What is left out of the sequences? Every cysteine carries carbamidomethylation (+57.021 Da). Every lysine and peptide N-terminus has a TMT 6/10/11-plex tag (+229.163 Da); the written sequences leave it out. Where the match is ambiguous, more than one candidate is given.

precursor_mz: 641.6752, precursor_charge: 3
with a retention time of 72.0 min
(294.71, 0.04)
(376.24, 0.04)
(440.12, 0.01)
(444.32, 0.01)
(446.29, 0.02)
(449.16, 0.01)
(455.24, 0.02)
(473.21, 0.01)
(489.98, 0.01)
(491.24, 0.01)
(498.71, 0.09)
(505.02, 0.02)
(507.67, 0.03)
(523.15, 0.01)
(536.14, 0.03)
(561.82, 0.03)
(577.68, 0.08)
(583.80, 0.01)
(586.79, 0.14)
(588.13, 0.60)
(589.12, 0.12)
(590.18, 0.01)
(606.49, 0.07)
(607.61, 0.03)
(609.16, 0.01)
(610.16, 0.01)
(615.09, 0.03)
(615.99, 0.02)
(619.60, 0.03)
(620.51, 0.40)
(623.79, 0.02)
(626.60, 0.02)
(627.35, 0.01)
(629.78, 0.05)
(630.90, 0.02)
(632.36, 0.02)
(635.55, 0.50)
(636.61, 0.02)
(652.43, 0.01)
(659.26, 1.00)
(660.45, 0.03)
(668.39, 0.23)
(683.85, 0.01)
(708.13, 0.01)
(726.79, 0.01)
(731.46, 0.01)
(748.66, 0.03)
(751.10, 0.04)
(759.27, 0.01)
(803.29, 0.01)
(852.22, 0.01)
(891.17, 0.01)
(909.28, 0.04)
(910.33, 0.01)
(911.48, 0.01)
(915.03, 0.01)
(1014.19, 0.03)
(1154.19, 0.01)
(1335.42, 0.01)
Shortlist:
* VDPGETSVGTYPDK, probability 99%
Formula: C79[13C]8H137N17[15N]2O29
Calculated mass: 1922.0039 Da
Explained intensity: 71%
Backbone bonds with an ion: 4 of 13
Residues whose order the peaks leave open: V1-V8, P12-K14
Matched peaks: 588.13 -> y3, 294.71 -> y3++, 751.10 -> y4, 909.28 -> y6, 1014.19 -> b8, 507.67 -> b8++, 536.14 -> b9++, 586.79 -> b10++, 668.39 -> b11++, 498.71 -> b8-H2O++, 577.68 -> b10-H2O++, 659.26 -> b11-H2O++, 635.55 -> prec-H2O+++, 589.12 -> y3 iso1, 910.33 -> y6 iso1

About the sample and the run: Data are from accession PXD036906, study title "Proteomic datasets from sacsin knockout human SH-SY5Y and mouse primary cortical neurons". This one is from Mus musculus. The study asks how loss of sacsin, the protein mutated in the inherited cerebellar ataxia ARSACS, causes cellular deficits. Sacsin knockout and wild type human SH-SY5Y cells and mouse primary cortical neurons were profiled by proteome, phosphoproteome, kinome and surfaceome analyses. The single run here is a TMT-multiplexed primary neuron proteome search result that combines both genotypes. The protease here was trypsin. Note that fragmentation was by CID. Fragment masses are of low resolution, good to about 0.5 m/z.